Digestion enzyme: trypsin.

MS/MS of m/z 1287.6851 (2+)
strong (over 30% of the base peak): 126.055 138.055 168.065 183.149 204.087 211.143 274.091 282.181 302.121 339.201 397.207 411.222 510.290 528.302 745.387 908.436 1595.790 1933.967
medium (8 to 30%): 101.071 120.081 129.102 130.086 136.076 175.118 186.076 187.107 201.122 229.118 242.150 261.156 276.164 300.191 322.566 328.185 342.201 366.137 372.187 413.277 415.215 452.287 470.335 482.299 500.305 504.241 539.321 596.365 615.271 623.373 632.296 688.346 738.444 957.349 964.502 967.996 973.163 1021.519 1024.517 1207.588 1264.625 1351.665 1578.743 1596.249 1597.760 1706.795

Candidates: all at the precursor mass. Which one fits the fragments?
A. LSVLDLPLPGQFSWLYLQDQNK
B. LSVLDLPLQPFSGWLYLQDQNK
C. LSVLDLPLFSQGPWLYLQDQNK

B fits best. Matched b and y ions by option: 13 for A, 16 for B and 13 for C.

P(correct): 99%
Fragment matches: imm Q (101.071), imm F (120.081), y1-18 (129.102), y1-17 (130.086), imm Y (136.076), internal LP-28 (183.149), internal SV (187.107), b2 (201.122), internal LP (211.143), internal LD (229.118), internal LQ (242.150), y2 (261.156), b3-18 (282.181), b3 (300.191), internal VLD (328.185), internal PLQ (339.201), internal LDL (342.201), y3-17 (372.187), b4 (413.277), internal SVLD (415.215), internal LPLQ (452.287), a5 (500.305), y4 (504.241), b5-18 (510.290), b5 (528.302), y5-17 (615.271), b6-18 (623.373), y5 (632.296), internal PFSGWL (688.346), b7 (738.444), y6 (745.387), y7 (908.436), y8 (1021.519), y9 (1207.588), y10 (1264.625), y11 (1351.665), y13-17 (1578.743), y13 (1595.790), y14-17 (1706.795), y16 (1933.967)